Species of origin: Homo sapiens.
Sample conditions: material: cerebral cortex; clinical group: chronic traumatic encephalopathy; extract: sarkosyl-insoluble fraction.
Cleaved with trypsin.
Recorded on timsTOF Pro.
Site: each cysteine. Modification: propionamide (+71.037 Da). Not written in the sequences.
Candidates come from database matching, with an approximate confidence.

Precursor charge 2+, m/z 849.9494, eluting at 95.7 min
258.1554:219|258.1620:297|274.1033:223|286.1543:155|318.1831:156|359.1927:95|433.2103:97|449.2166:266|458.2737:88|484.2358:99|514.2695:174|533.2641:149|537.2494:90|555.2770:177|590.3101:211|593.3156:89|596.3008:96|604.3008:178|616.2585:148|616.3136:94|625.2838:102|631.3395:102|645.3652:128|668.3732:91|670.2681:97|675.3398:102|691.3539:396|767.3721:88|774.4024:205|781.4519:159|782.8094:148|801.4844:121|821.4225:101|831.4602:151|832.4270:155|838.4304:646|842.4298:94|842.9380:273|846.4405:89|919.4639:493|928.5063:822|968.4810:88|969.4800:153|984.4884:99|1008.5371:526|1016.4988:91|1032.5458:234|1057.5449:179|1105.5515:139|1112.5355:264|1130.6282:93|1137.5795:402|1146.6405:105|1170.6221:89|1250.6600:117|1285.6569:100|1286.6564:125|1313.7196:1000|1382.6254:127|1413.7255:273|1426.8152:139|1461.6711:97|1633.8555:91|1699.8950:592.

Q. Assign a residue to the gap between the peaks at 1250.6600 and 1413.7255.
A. The gap is 163.0655, which matches tyrosine (Y), residue mass 163.0633.

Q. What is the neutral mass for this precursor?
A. 1697.884 Da, which is the difference m/z − 1.00728 multiplied by 2.

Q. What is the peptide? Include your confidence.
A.
* WVYLEGIFTGSADIK	99%

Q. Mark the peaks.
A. 258.16 a2, 274.10 internal SAD, 286.15 b2, 318.18 internal GIF, 449.22 b3, 590.31 y6, 691.35 b5, 838.43 y8, 1137.58 y11, 1250.66 y12, 1413.73 y13

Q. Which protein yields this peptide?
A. Cytoplasmic dynein 1 heavy chain 1 (DYNC1H1, Q14204), residues 1544 to 1558.

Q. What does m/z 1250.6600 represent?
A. The peak at m/z 1250.6600 comes from y12, that is, the last 12 residues (LEGIFTGSADIK), charge 1+.

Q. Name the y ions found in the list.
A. y6, y8, y11, y12 and y13.